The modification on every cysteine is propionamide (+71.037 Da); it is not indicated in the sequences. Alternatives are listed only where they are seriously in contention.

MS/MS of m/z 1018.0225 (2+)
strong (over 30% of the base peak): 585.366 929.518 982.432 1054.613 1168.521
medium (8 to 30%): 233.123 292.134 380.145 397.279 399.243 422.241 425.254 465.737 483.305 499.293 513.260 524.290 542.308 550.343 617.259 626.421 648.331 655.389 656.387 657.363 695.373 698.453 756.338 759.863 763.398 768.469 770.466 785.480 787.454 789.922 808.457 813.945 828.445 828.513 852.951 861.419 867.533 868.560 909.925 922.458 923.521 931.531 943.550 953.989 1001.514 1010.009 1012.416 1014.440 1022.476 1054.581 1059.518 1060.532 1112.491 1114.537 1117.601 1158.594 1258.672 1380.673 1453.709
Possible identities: {"LPMSIIIVGVGNADFSDMR": "good"}
Calculated monoisotopic mass: 2034.0278 Da
Precursor mass error: +1.3 ppm
Intensity explained: 15%
Backbone bonds with an ion: 5 of 18
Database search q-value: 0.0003
Organism: Homo sapiens
Order taken from the database: L1-I5, G9-V10, G11-R19
Labelled peaks: 1168.521: y11+, 524.290: b5-H2O+, 867.533: b8+, 655.389: b6+, 542.308: b5+, 1012.416: y9+, 768.469: b7+, 1380.673: y13+

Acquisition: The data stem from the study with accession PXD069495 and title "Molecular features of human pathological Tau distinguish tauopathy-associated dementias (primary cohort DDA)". This sample is of Homo sapiens origin. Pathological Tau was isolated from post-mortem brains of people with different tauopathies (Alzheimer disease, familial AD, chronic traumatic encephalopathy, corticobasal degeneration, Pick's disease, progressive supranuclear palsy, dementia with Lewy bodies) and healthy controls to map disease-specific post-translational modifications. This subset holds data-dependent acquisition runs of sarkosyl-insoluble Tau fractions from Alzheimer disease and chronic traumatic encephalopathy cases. Sample conditions: material: cerebral cortex; clinical group: Alzheimer disease; extract: sarkosyl-insoluble fraction. Digestion enzyme: trypsin. The mass spectrometer was timsTOF Pro.